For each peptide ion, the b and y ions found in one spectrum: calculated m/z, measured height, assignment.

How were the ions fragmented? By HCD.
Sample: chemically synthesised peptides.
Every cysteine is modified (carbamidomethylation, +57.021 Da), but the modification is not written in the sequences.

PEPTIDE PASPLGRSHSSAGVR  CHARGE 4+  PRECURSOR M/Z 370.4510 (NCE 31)
169.097 35 b2
175.119 45 y1
256.129 19 b3
301.831 24 b9+++
330.842 10 b10+++
331.209 49 y3
402.246 70 y4
408.558 89 y12+++
437.569 31 y13+++
452.243 21 b9++
489.278 71 y5
507.265 95 y10++
563.807 99 y11++
576.310 35 y6
612.334 100 y12++

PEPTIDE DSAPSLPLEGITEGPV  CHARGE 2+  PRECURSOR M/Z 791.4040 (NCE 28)
118.086 3 y1
203.066 2 b2
215.139 67 y2
272.160 44 y3
274.103 4 b3
371.156 3 b4
401.203 12 y4
458.188 3 b5
502.251 24 y5
571.272 23 b6
615.335 2 y6
668.325 2 b7
672.356 14 y7
781.409 3 b8
801.399 7 y8
910.452 7 b9
914.483 2 y9
967.473 3 b10
1011.536 100 y10
1080.557 5 b11
1124.620 5 y11
1181.605 3 b12
1308.705 8 y13
1310.647 3 b13
1367.669 3 b14

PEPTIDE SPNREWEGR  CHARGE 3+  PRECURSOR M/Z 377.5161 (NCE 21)
175.119 6 y1
185.092 9 b2
228.122 2 b4++
232.140 13 y2
292.643 5 b5++
361.183 23 y3
385.683 9 b6++
416.707 6 y6++
450.204 2 b7++
473.728 100 y7++
522.255 85 y8++
547.262 8 y4
584.279 5 b5
676.305 2 y5

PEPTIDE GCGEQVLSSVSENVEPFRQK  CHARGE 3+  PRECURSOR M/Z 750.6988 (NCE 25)
147.113 4 y1
218.059 41 b2
275.081 9 b3
338.200 3 y5++
404.123 13 b4
431.272 2 y3
509.277 2 y8++
532.182 7 b5
617.315 5 y10++
631.250 16 b6
666.849 3 y11++
675.394 12 y5
710.365 13 y12++
744.334 9 b7
753.881 47 y13++
804.436 6 y6
810.423 86 y14++
831.367 2 b8
859.957 54 y15++
923.987 49 y16++
988.508 16 y17++
1017.019 100 y18++
1233.622 3 y10
1506.755 2 y13

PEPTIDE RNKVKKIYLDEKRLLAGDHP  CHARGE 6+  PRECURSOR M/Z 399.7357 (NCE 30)
116.071 100 y1
248.611 3 y5++
249.661 12 b4++
252.173 4 b6+++
253.130 13 y2
271.151 12 b2
289.868 4 b7+++
313.708 9 b5++
344.222 7 b8+++
368.156 7 y3
377.756 29 b6++
379.212 18 y10+++
381.917 11 b9+++
399.246 39 b3
420.259 34 b10+++
425.178 54 y4
434.298 31 b7++
439.746 5 y8++
496.215 36 y5
498.315 19 b4
503.793 6 y9++
509.604 3 y13+++
515.830 39 b8++
568.315 8 y10++
572.372 14 b9++
625.828 7 y11++
626.410 19 b5
629.885 22 b10++

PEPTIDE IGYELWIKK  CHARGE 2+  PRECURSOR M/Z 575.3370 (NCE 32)
147.113 100 y1
171.113 19 b2
275.208 36 y2
334.176 10 b3
388.292 17 y3
463.219 27 b4
490.284 18 y7++
518.795 26 y8++
574.371 17 y4
687.455 24 y5
762.382 22 b6
816.498 34 y6
979.561 22 y7
1036.583 78 y8

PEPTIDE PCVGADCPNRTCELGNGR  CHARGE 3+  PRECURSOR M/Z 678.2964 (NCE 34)
175.119 20 y1
258.091 61 b2
357.159 9 b3
403.205 6 y4
516.289 8 y5
637.307 17 y11++
717.322 68 y12++
774.836 17 y13++
810.354 17 y14++
838.865 100 y15++
888.399 96 y16++
906.410 10 y8
968.415 62 y17++

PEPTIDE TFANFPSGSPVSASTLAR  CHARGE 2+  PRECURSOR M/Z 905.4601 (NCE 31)
175.119 3 y1
246.156 2 y2
249.123 18 b2
320.160 8 b3
359.240 1 y3
434.203 10 b4
451.259 2 y9++
460.288 1 y4
494.775 1 y10++
547.320 3 y5
581.272 12 b5
615.328 14 y13++
618.357 2 y6
678.325 1 b6
688.862 6 y14++
705.389 7 y7
765.357 1 b7
781.402 1 y16++
804.457 1 y8
822.378 1 b8
901.510 26 y9
909.410 1 b9
988.542 5 y10
1045.564 8 y11
1132.596 11 y12
1229.648 100 y13
1376.717 7 y14
1490.760 3 y15
1561.797 2 y16